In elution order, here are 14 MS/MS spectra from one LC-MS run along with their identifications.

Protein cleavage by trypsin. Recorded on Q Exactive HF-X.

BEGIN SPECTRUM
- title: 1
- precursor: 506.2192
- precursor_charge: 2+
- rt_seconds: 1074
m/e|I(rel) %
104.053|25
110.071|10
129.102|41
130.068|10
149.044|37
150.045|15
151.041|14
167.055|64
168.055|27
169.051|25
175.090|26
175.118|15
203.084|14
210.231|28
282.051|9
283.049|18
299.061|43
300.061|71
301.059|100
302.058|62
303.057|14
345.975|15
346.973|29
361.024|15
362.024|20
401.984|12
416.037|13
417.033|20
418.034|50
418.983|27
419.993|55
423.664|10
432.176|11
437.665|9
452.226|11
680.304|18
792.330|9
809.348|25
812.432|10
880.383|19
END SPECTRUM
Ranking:
- MAENNGGYR - near certain, 99%
Share of listed intensity explained: 16% | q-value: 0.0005 | Precursor neutral mass: 1010.424 Da
Marked peaks:
mz,ion
104.053,Imm-M
175.090,a2
175.118,y1
203.084,b2
432.176,y8-NH3²⁺
452.226,y4
680.304,y6
792.330,y7-NH3
809.348,y7
880.383,y8

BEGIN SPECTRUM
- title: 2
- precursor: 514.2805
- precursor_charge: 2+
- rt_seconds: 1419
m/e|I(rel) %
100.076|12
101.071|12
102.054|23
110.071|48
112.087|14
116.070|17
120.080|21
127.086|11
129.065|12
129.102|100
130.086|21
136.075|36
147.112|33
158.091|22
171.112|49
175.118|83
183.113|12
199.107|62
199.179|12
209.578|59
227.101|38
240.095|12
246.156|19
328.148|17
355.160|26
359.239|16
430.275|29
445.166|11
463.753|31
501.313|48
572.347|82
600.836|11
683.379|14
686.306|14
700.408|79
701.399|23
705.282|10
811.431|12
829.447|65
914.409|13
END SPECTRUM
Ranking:
- TPEQAAAIAR - near certain, 99%
Share of listed intensity explained: 60% | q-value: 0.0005 | Precursor neutral mass: 1026.546 Da
Marked peaks:
mz,ion
101.071,Imm-Q
102.054,Imm-E
112.087,Imm-R-NH3
158.091,y1-NH3
171.112,a2
175.118,y1
199.107,b2
227.101,int(PE)
246.156,y2
328.148,b3
355.160,int(PEQ)
359.239,y3
430.275,y4
463.753,y9²⁺
501.313,y5
572.347,y6
683.379,y7-NH3
700.408,y7
811.431,y8-H2O
829.447,y8

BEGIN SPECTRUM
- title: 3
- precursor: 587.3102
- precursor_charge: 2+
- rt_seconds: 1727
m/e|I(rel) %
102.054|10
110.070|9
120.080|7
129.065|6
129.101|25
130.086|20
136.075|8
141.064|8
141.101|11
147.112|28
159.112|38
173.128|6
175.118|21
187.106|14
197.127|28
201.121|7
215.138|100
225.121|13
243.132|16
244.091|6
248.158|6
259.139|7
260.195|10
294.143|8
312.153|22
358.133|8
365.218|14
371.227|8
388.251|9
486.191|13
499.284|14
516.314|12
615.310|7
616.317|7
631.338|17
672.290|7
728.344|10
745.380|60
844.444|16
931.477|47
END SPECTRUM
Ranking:
- ELSVNDQQIK - near certain, 99%
Share of listed intensity explained: 77% | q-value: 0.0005 | Precursor neutral mass: 1172.606 Da
Marked peaks:
mz,ion
102.054,a1
129.101,y1-H2O
130.086,y1-NH3
147.112,y1
159.112,int(SV-CO)
173.128,int(LS-CO)
187.106,int(SV)
201.121,int(LS)
215.138,a2
225.121,b2-H2O
243.132,b2
244.091,int(DQ)
260.195,y2
312.153,b3-H2O
358.133,int(NDQ)
371.227,y3-NH3
388.251,y3
486.191,int(NDQQ)
499.284,y4-NH3
516.314,y4
631.338,y5
728.344,y6-NH3
745.380,y6
844.444,y7
931.477,y8

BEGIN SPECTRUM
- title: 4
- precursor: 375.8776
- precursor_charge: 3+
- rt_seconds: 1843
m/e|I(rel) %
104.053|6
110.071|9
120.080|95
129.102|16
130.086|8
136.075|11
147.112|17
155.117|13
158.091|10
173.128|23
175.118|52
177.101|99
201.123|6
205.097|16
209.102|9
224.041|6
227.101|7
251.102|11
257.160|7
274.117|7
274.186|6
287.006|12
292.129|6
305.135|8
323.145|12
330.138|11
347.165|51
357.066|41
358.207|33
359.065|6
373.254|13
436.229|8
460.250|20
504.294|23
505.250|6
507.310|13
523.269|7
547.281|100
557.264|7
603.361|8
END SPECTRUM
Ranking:
- HANISVMVVR - near certain, 99%
Share of listed intensity explained: 22% | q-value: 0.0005 | Precursor neutral mass: 1124.611 Da
Marked peaks:
mz,ion
104.053,Imm-M
110.071,Imm-H
158.091,y1-NH3
175.118,y1
209.102,b2
257.160,y2-NH3
274.186,y2
305.135,b3-H2O
323.145,b3
373.254,y3
436.229,b4
504.294,y4
505.250,b5-H2O
603.361,y5

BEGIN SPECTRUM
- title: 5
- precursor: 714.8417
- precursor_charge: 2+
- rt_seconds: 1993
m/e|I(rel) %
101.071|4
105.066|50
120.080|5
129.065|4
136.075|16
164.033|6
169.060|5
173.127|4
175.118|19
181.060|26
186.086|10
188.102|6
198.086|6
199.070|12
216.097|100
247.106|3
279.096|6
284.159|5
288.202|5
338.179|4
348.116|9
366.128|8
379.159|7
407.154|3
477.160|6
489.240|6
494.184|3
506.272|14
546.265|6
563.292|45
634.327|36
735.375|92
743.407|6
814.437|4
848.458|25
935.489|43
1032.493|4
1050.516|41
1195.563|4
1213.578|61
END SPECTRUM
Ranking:
- SQYDSITAGPAYR - near certain, 99%
Share of listed intensity explained: 81% | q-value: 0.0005 | Precursor neutral mass: 1427.669 Da
Marked peaks:
mz,ion
101.071,Imm-Q
129.065,int(AG)
136.075,Imm-Y
175.118,y1
188.102,a2
198.086,b2-H2O
199.070,b2-NH3
216.097,b2
279.096,int(YD)
338.179,y2
348.116,int(YDS-H2O)
366.128,int(YDS)
379.159,b3
407.154,int(QYD)
477.160,b4-NH3
489.240,y4-NH3
494.184,b4
506.272,y4
546.265,y5-NH3
563.292,y5
634.327,y6
735.375,y7
848.458,y8
935.489,y9
1050.516,y10
1195.563,y11-H2O
1213.578,y11

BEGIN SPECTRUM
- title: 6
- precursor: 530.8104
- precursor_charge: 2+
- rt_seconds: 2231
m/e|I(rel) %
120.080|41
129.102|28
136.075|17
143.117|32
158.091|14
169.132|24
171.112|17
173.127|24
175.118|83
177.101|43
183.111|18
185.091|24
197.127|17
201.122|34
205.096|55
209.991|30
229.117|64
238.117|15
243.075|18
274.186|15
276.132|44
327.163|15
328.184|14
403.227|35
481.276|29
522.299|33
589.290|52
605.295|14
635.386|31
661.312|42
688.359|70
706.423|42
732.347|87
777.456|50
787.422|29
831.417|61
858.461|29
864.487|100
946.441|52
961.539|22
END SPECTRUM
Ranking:
- VPSAALYIAR - near certain, 99%
Share of listed intensity explained: 33% | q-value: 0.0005 | Precursor neutral mass: 1059.606 Da
Marked peaks:
mz,ion
136.075,Imm-Y
158.091,y1-NH3
169.132,a2
175.118,y1
197.127,b2
327.163,int(PSAA)
481.276,y9²⁺
522.299,y4
635.386,y5
706.423,y6
777.456,y7
864.487,y8
961.539,y9

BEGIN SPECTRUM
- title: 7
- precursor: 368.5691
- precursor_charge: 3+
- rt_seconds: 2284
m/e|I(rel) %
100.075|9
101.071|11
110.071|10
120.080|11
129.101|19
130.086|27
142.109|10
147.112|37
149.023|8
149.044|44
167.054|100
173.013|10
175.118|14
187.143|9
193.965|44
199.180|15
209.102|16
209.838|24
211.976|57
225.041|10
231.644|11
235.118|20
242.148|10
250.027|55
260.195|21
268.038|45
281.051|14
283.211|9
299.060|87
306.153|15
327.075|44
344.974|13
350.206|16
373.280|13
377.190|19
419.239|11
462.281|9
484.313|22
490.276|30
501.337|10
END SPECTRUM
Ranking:
- APHALIQLIK - near certain, 99%
Share of listed intensity explained: 27% | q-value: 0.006 | Precursor neutral mass: 1102.685 Da
Marked peaks:
mz,ion
101.071,Imm-Q
110.071,Imm-H
129.101,y1-H2O
130.086,y1-NH3
147.112,y1
187.143,y3²⁺
260.195,y2
306.153,b3
373.280,y3
377.190,b4
419.239,int(PHAL)
462.281,a5
484.313,y4-NH3
490.276,b5
501.337,y4

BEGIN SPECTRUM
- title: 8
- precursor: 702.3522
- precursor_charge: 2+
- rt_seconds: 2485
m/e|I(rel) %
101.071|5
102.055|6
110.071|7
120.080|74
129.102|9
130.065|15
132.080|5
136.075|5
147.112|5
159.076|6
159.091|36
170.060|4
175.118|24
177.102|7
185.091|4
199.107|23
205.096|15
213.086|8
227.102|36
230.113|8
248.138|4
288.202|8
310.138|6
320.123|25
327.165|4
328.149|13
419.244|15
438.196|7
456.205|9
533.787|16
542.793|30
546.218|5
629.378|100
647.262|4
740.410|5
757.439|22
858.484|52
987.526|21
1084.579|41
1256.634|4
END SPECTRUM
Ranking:
- FGDPETQPIMLR - near certain, 99%
Share of listed intensity explained: 85% | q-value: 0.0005 | Precursor neutral mass: 1402.690 Da
Marked peaks:
mz,ion
101.071,Imm-Q
102.055,Imm-E
120.080,Imm-F
175.118,y1
177.102,a2
185.091,int(DP-CO)
199.107,int(PE-CO)
205.096,b2
213.086,int(DP)
227.102,int(PE)
230.113,int(TQ)
288.202,y2
310.138,int(PET-H2O)
320.123,b3
327.165,int(TQP)
328.149,int(PET)
419.244,y3
456.205,int(PETQ)
533.787,y9-H2O²⁺
542.793,y9²⁺
546.218,b5
629.378,y5
647.262,b6
740.410,y6-NH3
757.439,y6
858.484,y7
987.526,y8
1084.579,y9
1256.634,y11

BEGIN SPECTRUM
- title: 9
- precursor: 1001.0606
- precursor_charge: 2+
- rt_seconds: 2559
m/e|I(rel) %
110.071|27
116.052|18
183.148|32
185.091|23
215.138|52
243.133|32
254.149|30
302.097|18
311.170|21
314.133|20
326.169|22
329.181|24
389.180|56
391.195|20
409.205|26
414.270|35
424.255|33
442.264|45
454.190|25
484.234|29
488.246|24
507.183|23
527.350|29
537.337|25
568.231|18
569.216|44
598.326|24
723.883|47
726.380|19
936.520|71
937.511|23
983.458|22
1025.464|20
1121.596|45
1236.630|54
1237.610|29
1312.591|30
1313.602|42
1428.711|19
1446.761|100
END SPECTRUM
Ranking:
- LTGLGLPIDGQPLQGHSGIK - very likely, 90%
Share of listed intensity explained: 50% | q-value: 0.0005 | Precursor neutral mass: 2000.107 Da
Marked peaks:
mz,ion
110.071,Imm-H
215.138,b2
254.149,b3-H2O
326.169,int(PID)
329.181,int(TGLG)
414.270,a5
424.255,b5-H2O
442.264,b5
537.337,b6-H2O
598.326,y6
723.883,y14²⁺
726.380,y7
936.520,y9
1121.596,y11
1236.630,y12
1446.761,y14

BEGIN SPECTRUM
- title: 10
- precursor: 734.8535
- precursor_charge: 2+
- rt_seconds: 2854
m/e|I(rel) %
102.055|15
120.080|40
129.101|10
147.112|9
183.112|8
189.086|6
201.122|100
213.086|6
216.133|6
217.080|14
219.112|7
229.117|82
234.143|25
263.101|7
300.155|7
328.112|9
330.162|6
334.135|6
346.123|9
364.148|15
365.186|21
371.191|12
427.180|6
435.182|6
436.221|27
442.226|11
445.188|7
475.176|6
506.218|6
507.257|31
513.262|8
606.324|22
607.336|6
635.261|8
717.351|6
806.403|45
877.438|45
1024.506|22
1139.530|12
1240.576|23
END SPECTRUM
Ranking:
- VETDFAAEVAAMSK - near certain, 99%
Share of listed intensity explained: 91% | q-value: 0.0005 | Precursor neutral mass: 1467.692 Da
Marked peaks:
mz,ion
102.055,Imm-E
120.080,Imm-F
129.101,y1-H2O
147.112,y1
189.086,int(TD-CO)
201.122,a2
216.133,y2-H2O
217.080,int(TD)
219.112,int(FA)
229.117,b2
234.143,y2
263.101,int(DF)
300.155,int(AEV)
328.112,int(ETD-H2O)
330.162,b3
346.123,int(ETD)
364.148,int(TDF)
365.186,y3
371.191,int(AAEV)
427.180,b4-H2O
435.182,int(TDFA)
436.221,y4
445.188,b4
507.257,y5
606.324,y6
717.351,y7-H2O
806.403,y8
877.438,y9
1024.506,y10
1139.530,y11
1240.576,y12

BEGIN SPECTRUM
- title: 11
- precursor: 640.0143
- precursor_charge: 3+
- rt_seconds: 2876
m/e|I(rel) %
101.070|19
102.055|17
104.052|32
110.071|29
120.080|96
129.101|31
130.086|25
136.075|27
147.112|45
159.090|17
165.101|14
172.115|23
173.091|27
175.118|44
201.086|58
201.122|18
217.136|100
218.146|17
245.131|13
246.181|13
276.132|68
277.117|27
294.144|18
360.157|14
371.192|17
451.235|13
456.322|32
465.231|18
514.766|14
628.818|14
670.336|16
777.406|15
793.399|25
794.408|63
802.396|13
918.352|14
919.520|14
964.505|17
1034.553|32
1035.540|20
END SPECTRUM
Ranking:
- HYRPEFVVLDTVMLAK - very likely, 90%
Share of listed intensity explained: 37% | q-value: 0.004 | Precursor neutral mass: 1917.021 Da
Marked peaks:
mz,ion
102.055,Imm-E
104.052,Imm-M
110.071,Imm-H
120.080,Imm-F
129.101,y1-H2O
130.086,y1-NH3
136.075,Imm-Y
147.112,y1
201.122,y2-NH3
218.146,y2
465.231,b7²⁺
514.766,b8²⁺
628.818,b10²⁺
670.336,b11-H2O²⁺
777.406,y7

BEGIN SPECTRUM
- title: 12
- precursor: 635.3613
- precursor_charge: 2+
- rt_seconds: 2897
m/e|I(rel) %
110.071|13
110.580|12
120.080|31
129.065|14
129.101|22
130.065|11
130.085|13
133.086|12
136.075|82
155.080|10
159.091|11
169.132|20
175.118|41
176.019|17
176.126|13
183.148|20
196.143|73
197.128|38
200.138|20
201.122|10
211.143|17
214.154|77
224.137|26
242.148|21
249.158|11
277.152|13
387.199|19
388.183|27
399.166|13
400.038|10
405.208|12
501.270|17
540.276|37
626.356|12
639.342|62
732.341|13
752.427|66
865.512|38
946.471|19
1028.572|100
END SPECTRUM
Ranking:
- QIYLLVYTTR - near certain, 99%
Share of listed intensity explained: 61% | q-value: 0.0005 | Precursor neutral mass: 1268.708 Da
Marked peaks:
mz,ion
136.075,Imm-Y
175.118,y1
214.154,a2
224.137,b2-H2O
242.148,b2
249.158,int(IY-CO)
277.152,int(IY)
387.199,b3-H2O
388.183,b3-NH3
405.208,b3
501.270,b4-NH3
540.276,y4
626.356,precursor-H2O²⁺
639.342,y5
752.427,y6
865.512,y7
1028.572,y8

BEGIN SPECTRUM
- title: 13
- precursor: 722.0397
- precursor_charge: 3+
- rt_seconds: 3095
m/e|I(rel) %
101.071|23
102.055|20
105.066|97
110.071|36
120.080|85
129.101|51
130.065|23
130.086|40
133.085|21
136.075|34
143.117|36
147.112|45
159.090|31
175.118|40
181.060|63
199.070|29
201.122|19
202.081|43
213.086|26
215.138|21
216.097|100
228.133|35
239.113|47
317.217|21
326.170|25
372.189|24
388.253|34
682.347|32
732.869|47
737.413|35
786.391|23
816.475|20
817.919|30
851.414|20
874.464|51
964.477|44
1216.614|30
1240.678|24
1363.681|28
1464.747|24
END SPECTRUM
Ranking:
- SQSNLGITFNDLHSYVAGLK - near certain, 99%
Share of listed intensity explained: 59% | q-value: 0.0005 | Precursor neutral mass: 2163.097 Da
Marked peaks:
mz,ion
101.071,Imm-Q
110.071,Imm-H
120.080,Imm-F
129.101,y1-H2O
130.086,y1-NH3
136.075,Imm-Y
147.112,y1
199.070,b2-NH3
202.081,int(SN)
215.138,int(IT)
216.097,b2
228.133,int(NL)
317.217,y3
388.253,y4
682.347,y12²⁺
732.869,y13²⁺
737.413,y7
817.919,y15²⁺
874.464,y8
1216.614,y11
1363.681,y12
1464.747,y13

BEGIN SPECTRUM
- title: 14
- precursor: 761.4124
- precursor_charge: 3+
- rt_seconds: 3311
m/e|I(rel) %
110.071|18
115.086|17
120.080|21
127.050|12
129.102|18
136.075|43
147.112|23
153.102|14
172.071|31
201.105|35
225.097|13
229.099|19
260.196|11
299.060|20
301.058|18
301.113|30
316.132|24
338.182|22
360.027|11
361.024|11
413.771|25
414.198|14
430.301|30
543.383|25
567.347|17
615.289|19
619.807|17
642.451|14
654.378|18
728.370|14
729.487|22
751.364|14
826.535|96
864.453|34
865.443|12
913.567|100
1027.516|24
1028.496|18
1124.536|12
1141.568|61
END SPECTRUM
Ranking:
- GNELISHLYNPMSPSVLGLIK - near certain, 99%
Share of listed intensity explained: 79% | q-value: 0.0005 | Precursor neutral mass: 2281.215 Da
Marked peaks:
mz,ion
110.071,Imm-H
129.102,y1-H2O
136.075,Imm-Y
147.112,y1
172.071,b2
201.105,int(PM-CO)
225.097,int(SH)
229.099,int(PM)
260.196,y2
301.113,b3
316.132,int(PMS)
338.182,int(ISH)
413.771,y8²⁺
414.198,b4
430.301,y4
543.383,y5
567.347,int(PSVLGL)
619.807,b11²⁺
642.451,y6
729.487,y7
751.364,b7
826.535,y8
864.453,b8
913.567,y9
1027.516,b9
1124.536,b10-NH3
1141.568,b10